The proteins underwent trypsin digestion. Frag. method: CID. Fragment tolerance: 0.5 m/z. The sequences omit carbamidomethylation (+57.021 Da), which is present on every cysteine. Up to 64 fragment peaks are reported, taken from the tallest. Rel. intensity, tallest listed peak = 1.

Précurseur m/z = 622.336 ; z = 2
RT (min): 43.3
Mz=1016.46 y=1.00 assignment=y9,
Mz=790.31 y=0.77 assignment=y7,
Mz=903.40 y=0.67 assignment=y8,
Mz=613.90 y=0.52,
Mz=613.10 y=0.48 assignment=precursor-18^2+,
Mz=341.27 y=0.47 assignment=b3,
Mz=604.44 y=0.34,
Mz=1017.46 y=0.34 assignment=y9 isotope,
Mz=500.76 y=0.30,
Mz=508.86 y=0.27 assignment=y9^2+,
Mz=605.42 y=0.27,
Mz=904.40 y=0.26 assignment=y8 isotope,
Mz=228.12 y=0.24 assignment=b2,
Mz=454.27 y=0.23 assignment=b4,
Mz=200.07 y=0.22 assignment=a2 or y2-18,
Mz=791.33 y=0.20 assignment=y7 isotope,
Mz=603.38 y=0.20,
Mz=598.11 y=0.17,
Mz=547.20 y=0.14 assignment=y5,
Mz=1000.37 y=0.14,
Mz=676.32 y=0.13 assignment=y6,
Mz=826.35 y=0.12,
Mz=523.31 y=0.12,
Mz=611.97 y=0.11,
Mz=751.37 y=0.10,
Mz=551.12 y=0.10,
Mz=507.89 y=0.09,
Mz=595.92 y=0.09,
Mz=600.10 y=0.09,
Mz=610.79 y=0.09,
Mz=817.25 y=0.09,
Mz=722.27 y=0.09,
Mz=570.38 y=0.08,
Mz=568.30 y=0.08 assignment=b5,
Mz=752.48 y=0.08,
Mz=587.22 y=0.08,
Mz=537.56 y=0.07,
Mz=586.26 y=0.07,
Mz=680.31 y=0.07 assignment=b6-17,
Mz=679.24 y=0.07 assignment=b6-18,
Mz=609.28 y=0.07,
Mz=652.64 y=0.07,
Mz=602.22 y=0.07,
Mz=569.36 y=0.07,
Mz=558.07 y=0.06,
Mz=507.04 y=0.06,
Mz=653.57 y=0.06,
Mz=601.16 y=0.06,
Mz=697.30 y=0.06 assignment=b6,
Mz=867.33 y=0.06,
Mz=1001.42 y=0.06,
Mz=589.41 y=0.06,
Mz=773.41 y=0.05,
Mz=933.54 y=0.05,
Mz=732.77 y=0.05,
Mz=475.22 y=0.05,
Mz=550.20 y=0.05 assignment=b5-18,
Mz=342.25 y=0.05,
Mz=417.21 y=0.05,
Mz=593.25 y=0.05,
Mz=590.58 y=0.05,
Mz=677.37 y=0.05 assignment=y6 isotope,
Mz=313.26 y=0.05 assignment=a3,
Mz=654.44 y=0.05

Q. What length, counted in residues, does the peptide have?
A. A total of 11 residues.

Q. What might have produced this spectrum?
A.
- NILINENNTAK	0.99

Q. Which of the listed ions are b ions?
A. b2, b3, b4, b5 and b6.

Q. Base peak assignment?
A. The peak at m/z 1016.46 is assigned to y9, which represents the last 9 residues (LINENNTAK), charge 1+.

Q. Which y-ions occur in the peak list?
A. y5, y6, y7, y8 and y9.